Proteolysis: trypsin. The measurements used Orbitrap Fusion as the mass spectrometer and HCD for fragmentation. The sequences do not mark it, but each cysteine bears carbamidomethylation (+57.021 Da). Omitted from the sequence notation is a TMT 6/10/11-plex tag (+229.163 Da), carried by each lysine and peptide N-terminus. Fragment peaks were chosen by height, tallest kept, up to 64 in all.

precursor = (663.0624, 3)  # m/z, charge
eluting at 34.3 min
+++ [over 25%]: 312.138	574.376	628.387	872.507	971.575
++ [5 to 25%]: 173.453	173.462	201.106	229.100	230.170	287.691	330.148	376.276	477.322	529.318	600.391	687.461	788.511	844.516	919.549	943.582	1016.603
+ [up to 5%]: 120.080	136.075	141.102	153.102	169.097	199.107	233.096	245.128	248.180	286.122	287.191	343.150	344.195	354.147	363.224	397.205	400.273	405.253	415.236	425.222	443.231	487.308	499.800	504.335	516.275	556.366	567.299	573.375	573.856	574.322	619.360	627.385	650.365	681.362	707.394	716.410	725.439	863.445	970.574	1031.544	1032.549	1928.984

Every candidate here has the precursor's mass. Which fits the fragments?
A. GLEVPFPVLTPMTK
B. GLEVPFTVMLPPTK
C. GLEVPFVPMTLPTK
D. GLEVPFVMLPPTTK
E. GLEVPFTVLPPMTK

Best fit: C

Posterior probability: 99%
Ion assignments:
- y1, 376.276
- y2, 477.322
- y3, 574.376
- y3^2, 287.691
- y4, 687.461
- y5, 788.511
- y6, 919.549
- y7, 1016.603
- b1, 287.191
- b2, 400.273
- b3, 529.318
- b4, 628.387
- b5, 725.439
- b6, 872.507
- b7, 971.575
- y3-H2O, 556.366
- y7-H2O^2, 499.800
- a4, 600.391
- a6, 844.516
- a7, 943.582
- internal-PT, 199.107
- internal-PM-CO, 201.106
- internal-PM, 229.100
- internal-MT, 233.096
- internal-PF, 245.128
- internal-PMT-H2O, 312.138
- internal-PMT, 330.148
- internal-VPF, 344.195
- internal-PMTL, 443.231
- imm F, 120.080
- tag ion, 230.170